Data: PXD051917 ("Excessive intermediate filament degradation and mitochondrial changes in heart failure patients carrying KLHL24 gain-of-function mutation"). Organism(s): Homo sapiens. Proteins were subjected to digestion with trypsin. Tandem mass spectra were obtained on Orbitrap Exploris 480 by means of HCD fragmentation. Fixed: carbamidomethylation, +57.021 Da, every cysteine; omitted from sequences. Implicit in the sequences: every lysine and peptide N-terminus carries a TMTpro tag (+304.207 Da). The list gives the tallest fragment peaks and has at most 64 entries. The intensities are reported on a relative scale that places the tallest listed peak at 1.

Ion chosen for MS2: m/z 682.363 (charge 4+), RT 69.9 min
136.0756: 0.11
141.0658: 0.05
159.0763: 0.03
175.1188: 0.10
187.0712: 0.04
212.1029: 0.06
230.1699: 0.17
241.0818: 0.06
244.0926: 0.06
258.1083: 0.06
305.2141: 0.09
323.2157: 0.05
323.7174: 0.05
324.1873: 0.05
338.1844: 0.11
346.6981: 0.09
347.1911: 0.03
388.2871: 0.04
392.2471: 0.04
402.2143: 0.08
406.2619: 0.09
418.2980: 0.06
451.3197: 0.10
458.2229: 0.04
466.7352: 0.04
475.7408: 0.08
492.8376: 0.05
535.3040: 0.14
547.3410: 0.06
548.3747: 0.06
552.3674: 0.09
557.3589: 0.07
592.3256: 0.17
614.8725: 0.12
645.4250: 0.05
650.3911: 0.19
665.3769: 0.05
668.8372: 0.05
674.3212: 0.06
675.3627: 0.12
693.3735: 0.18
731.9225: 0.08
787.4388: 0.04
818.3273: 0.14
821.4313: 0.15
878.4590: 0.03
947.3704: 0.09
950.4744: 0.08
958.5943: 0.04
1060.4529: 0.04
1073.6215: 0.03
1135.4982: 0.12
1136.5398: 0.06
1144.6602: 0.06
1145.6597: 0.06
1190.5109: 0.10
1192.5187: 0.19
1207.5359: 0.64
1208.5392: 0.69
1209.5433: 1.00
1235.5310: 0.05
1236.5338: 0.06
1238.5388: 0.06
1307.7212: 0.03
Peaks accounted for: 451.32 = y1 +K; 552.37 = y2 +T; 492.84 = y3++ +K; 557.36 = y4++ +E; 614.87 = y5++ +D; 650.39 = y6++ +A; 731.92 = y7++ +Y; 406.26 = b1 +T; 535.30 = b2 +E; 592.33 = b3 +G; 693.37 = b4 +T; 821.43 = b5 +Q; 950.47 = b6 +E; 1136.54 = b8 +AD; 787.44 = y8-NH3++; 675.36 = b4-H2O; 665.38 = a4; 136.08 = imm. Y; 305.21 = cleaved tag
Proposed peptide: TEGTQEADQYADEKTK
Match confidence: very high
Modified residues: only the fixed ones; Chemical formula: C98[13C]21H191N23[15N]6O42; Calculated mass: 2725.4228 Da; Intensity explained: 28%; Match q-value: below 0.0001; Protein: A-kinase anchor protein 12 (AKAP12, Q02952); Position in protein: 1261-1276; Taxon: Homo sapiens; Order not fixed by the main ion series: A7-D8